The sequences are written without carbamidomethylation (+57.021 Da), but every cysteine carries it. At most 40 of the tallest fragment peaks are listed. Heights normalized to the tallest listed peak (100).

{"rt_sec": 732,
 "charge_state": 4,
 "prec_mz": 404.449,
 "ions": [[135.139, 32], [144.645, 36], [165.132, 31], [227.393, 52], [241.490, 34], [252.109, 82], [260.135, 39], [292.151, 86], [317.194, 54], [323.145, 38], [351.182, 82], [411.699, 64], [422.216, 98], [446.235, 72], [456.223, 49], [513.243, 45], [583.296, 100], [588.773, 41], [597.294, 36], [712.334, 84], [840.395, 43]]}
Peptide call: VNHAPANAQEHEAAR - 99%
Modified residues: none; Elemental formula: C66H103N25O23; Calculated monoisotopic mass: 1613.7659 Da; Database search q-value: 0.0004; From protein: Cell division protein ZipA (zipA, Q8X492)
Fragment matches:
317.19	y3
446.24	y4
583.30	y5
292.15	y5(2+)
712.33	y6
840.40	y7
456.22	y8(2+)
513.24	y9(2+)
597.29	y11(2+)
351.18	b3
422.22	b4
260.14	b5(2+)
411.70	y7-H2O(2+)
588.77	y11-NH3(2+)
252.11	int. NH
323.15	int. NHA

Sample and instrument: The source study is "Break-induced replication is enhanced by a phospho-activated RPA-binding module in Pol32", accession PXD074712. Species listed for the study: Escherichia coli and Saccharomyces cerevisiae. Recorded for this sample: material: recombinant Trx-Pol32 RBM (aa 248-264) fusion protein expressed in E. coli; treatment: in vitro kinase reaction with TAP-tagged Cka2. The enzyme used for digestion was trypsin. MS2 spectra: HCD, acquired on Orbitrap Exploris 480.